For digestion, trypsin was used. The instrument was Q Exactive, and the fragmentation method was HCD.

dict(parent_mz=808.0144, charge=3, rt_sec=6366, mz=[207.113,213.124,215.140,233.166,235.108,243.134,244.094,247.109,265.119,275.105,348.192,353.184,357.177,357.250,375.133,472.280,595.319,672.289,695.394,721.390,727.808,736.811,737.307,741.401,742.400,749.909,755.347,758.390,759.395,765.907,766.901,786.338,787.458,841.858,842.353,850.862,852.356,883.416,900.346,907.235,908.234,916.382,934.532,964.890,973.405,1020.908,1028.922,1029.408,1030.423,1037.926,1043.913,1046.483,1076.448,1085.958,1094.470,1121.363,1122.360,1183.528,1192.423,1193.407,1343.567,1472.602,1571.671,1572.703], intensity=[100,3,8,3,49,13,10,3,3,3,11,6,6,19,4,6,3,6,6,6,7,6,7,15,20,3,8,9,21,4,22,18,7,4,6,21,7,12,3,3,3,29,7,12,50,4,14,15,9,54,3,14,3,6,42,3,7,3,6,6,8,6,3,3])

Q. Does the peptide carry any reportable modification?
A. Yes, it carries carbamidomethylation on C10 and carbamidomethylation on C14.

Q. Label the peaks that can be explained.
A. 207.113 is a2+; 215.140 is internal LE-CO; 235.108 is b2+; 243.134 is internal LE; 244.094 is internal EN; 348.192 is b3+; 357.177 is internal LEN; 375.133 is internal ENM; 595.319 is y4+; 672.289 is y9++; 727.808 is y10-H2O++; 736.811 is y10++; 737.307 is y10++ 13C; 755.347 is y5+; 786.338 is y11++; 841.858 is y12-H2O++; 842.353 is y12-NH3++; 850.862 is y12++; 883.416 is y6+; 916.382 is y13++; 964.890 is y14-NH3++; 973.405 is y14++; 1028.922 is y15-H2O++; 1029.408 is y15-NH3++; 1037.926 is y15++; 1046.483 is y7+; 1085.958 is y16-NH3++; 1094.470 is y16++; 1183.528 is y8+; 1343.567 is y9+; 1472.602 is y10+; 1571.671 is y11+

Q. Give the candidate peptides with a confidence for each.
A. SFLENMEVEC(cam)HYQC(cam)YREK
Confidence: 99%

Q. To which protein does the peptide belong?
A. Cytochrome c oxidase assembly factor 7 (Coa7, Q921H9), residues 15 to 32.

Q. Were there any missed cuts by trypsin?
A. The number of missed sites is 1: after R16.

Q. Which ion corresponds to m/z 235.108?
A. m/z 235.108, ion b2+, the first 2 residues (SF), charge 1+.